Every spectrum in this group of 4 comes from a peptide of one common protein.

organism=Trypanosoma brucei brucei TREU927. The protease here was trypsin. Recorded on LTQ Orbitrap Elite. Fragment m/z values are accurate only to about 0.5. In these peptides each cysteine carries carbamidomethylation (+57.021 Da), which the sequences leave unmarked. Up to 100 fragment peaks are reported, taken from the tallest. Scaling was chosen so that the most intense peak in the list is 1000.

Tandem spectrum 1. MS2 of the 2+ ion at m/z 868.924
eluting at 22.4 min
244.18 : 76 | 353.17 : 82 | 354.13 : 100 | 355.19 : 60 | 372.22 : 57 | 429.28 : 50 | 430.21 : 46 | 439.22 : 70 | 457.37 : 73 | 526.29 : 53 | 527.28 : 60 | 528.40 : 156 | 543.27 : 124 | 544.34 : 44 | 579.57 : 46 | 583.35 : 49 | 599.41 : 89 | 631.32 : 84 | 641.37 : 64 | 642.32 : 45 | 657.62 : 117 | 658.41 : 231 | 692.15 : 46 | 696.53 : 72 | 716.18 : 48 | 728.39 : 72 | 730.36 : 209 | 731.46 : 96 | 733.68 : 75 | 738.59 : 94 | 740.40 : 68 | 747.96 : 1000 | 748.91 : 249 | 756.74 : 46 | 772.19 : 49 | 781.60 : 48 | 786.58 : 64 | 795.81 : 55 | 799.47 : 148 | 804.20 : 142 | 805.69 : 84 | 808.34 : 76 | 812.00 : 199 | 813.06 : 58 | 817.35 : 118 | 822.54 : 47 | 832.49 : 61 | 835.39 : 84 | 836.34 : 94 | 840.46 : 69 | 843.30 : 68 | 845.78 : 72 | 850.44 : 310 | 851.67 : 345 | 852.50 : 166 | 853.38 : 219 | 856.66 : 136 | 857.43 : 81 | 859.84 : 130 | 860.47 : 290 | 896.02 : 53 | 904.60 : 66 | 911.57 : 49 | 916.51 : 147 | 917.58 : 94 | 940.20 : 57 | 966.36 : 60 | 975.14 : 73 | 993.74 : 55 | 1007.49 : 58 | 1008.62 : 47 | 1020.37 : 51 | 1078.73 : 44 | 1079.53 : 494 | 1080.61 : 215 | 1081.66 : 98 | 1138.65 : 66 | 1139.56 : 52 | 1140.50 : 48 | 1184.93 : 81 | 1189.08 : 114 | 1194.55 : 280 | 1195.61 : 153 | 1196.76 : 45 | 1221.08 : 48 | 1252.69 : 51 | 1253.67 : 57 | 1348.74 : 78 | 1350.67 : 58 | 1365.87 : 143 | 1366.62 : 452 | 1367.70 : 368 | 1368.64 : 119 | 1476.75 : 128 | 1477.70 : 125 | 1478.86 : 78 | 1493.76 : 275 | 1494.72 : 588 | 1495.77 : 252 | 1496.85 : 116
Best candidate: NKKGDDYWMNLQPK
P(correct): 99%
Fragment annotation:
747.96	y12^2
1494.72	y12
1079.53	y8
1366.62	y11
1367.70	y11 13C
1194.55	y9
1493.76	b12
1495.77	y12 13C
658.41	b6
1080.61	y8 13C
730.36	y6
812.00	y13^2
1195.61	y9 13C
916.51	y7
859.84	parent-H2O^2
1476.75	y12-H2O or b12-NH3
543.27	b5
354.13	b3-NH3 or y3-H2O
731.46	y6 13C
917.58	y7 13C
599.41	y5
353.17	b3-H2O
244.18	y2
1138.65	b9
641.37	b6-NH3
1007.49	b8
372.22	y3
526.29	b5-NH3
1139.56	b9 13C
1252.69	b10
1008.62	b8 13C
544.34	b5 13C

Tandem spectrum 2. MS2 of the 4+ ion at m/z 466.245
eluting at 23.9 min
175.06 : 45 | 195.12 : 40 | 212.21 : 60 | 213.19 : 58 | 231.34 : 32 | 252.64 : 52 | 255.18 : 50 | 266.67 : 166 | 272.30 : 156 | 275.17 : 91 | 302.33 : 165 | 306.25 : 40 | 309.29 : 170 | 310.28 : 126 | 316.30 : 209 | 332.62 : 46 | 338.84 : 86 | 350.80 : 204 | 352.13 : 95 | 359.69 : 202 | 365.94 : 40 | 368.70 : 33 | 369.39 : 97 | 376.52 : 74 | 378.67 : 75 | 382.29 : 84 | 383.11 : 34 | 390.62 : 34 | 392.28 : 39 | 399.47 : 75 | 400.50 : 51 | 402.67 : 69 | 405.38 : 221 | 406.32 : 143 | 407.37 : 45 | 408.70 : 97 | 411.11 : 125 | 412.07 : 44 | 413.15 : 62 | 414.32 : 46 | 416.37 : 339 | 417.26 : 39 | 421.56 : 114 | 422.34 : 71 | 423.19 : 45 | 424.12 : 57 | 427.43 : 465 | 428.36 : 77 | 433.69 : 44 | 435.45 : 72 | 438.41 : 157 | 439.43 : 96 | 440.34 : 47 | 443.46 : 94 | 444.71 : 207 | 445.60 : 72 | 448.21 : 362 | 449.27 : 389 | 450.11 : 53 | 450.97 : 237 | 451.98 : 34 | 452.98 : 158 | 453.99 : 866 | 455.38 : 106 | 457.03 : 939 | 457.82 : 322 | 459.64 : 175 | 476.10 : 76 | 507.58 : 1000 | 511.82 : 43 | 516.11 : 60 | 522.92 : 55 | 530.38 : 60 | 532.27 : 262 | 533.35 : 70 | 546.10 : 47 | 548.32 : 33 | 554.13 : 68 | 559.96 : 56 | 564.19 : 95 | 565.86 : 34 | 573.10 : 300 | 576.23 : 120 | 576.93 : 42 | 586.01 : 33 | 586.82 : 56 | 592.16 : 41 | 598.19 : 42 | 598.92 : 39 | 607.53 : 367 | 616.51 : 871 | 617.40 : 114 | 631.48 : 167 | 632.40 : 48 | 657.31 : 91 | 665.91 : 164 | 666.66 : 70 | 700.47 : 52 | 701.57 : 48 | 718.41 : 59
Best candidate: HHWAVSMTGVLSQRPR
P(correct): 99%
Fragment annotation:
507.58	y9^2
457.03	y8^2
616.51	y11^2
573.10	y10^2
532.27	b4
316.30	b5^2
359.69	b6^2
631.48	b5
266.67	b4^2
665.91	y12^2
272.30	y2
275.17	b2
533.35	b4 13C
718.41	b6
632.40	b5 13C
175.06	y1

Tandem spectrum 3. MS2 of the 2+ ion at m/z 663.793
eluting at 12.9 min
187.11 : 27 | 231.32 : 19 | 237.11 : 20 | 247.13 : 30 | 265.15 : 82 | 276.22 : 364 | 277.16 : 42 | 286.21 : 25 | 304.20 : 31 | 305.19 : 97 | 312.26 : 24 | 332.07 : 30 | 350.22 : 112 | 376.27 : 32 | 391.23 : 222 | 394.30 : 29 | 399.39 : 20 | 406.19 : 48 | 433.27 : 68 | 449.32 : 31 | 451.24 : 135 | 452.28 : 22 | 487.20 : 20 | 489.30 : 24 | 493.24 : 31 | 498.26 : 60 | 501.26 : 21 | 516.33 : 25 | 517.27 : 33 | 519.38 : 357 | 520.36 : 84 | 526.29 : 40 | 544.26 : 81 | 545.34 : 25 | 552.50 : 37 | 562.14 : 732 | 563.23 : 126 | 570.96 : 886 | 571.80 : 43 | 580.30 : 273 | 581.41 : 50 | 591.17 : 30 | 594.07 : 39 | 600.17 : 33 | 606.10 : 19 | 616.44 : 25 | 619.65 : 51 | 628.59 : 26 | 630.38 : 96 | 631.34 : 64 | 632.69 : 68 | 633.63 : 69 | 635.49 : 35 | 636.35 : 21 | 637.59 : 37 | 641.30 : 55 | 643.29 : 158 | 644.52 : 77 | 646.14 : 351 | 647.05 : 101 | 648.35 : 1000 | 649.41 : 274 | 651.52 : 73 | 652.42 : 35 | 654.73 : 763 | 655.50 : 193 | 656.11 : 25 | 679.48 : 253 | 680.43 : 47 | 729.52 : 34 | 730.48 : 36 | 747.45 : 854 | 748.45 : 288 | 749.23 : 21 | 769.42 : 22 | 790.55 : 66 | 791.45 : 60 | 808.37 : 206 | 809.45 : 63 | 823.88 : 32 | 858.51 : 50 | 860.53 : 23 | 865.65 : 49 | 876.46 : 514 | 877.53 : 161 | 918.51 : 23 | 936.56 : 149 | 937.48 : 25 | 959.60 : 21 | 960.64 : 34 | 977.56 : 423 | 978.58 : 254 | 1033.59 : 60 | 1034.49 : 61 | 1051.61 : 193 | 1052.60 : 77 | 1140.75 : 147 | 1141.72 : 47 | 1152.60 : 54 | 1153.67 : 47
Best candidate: GEYTEVEQDTR
P(correct): 99%
Fragment annotation:
648.35	y5
570.96	y9^2
747.45	y6
654.73	parent-H2O^2
876.46	y7
977.56	y8
276.22	y2
519.38	y4
748.45	y6 13C
649.41	y5 13C
580.30	b5
978.58	y8 13C
679.48	b6
391.23	y3
808.37	b7
1051.61	b9
877.53	y7 13C
936.56	b8
1140.75	y9
451.24	b4
350.22	b3
630.38	y5-H2O
520.36	y4 13C
1052.60	b9 13C
433.27	b4-H2O
809.45	b7 13C
1034.49	b9-NH3
1152.60	b10
581.41	b5 13C
858.51	y7-H2O
680.43	b6 13C
1141.72	y9 13C
1153.67	b10 13C
730.48	y6-NH3
729.52	y6-H2O
187.11	b2
937.48	b8 13C
918.51	b8-H2O
452.28	b4 13C
959.60	y8-H2O

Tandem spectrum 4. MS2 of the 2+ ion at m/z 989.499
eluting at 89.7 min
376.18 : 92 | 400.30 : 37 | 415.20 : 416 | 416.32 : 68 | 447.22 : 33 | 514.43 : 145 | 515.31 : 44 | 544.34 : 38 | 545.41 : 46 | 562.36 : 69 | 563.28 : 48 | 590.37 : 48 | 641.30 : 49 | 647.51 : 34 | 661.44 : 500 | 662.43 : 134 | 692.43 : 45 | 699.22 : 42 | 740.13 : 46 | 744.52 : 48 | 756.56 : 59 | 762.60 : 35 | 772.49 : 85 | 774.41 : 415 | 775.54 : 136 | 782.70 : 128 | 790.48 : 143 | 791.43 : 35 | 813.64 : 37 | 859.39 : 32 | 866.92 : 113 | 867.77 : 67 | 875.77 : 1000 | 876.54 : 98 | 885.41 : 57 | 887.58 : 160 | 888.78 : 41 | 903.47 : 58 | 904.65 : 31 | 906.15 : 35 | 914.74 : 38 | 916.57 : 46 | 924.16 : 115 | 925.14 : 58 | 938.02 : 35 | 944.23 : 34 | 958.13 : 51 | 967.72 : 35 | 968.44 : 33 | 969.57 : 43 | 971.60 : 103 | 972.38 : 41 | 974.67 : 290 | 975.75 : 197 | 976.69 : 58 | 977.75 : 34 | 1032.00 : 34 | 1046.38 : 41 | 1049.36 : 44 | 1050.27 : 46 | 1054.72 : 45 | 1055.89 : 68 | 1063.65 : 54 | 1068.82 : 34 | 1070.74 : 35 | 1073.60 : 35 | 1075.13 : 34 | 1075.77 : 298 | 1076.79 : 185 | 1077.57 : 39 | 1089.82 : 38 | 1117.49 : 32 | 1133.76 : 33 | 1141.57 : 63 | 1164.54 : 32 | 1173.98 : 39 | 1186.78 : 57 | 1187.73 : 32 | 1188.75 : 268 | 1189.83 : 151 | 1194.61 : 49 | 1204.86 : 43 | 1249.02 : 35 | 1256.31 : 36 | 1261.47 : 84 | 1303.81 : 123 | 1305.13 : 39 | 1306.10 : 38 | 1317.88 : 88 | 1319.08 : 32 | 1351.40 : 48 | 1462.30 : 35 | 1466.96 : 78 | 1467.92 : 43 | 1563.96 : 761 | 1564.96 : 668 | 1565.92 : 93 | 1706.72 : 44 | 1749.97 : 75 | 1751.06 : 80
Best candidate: MPWPYDLTSLIFNQPR
P(correct): 99%
Fragment annotation:
875.77	y14^2
1563.96	y13
1564.96	y13 13C
661.44	y5
415.20	b3
774.41	y6
1075.77	y9
974.67	y8
1188.75	y10
975.75	y8 13C
1076.79	y9 13C
887.58	y7
1189.83	y10 13C
514.43	y4
790.48	b6
775.54	y6 13C
662.43	y5 13C
782.70	y13^2
1303.81	y11
924.16	y15^2
1317.88	b11
772.49	b6-H2O
1751.06	y14 13C
1466.96	y12
1749.97	y14
416.32	b3 13C
756.56	y6-H2O
903.47	b7
885.41	b7-H2O
515.31	y4 13C
1467.92	y12 13C
400.30	y3
791.43	b6 13C
1073.60	b9-H2O
904.65	b7 13C

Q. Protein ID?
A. 30S Ribosomal protein S17, putative (Tb09.211.2580, Q38DP8).

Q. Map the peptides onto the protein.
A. HHWAVSMTGVLSQRPR (57-72), MPWPYDLTSLIFNQPR (74-89), GEYTEVEQDTR (271-281), NKKGDDYWMNLQPK (282-295).

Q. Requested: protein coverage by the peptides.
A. Out of 307 residues, 57; that is 19%.